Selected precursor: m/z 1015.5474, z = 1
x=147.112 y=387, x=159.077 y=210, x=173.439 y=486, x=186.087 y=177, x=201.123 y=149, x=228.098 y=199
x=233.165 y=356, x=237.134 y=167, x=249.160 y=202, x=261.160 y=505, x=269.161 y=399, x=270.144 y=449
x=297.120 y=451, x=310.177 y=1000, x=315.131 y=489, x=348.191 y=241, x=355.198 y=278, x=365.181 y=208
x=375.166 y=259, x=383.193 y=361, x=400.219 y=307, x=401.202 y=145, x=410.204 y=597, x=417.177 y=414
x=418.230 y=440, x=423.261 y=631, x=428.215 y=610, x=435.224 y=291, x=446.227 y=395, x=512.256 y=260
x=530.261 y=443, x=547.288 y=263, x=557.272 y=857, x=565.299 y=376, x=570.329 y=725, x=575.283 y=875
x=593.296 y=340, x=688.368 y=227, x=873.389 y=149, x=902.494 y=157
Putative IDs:
- GTSSLFIYK (prob. 99%)
Formula: C48H74N10O14 | Calculated monoisotopic mass: 1014.5386 Da | Share of listed intensity explained: 47% | Cleavages seen: 5 of 8 | Organism: Homo sapiens | Precursor neutral mass: 1014.540 Da | Order taken from the database: G1-T2, S3-L5
Fragment ions:
  147.112 y(1)
  159.077 b(2)
  310.177 y(2)
  315.131 b(4)-H2O
  348.191 SLF internal
  418.230 a(5)
  423.261 y(3)
  428.215 b(5)-H2O
  435.224 SSLF internal
  446.227 b(5)
  565.299 a(6)
  570.329 y(4)
  575.283 b(6)-H2O
  593.296 b(6)
  688.368 b(7)-H2O

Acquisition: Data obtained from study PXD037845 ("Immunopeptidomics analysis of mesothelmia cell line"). Derived from Homo sapiens. Protease digestion: not performed. The measurements were made on Orbitrap Fusion.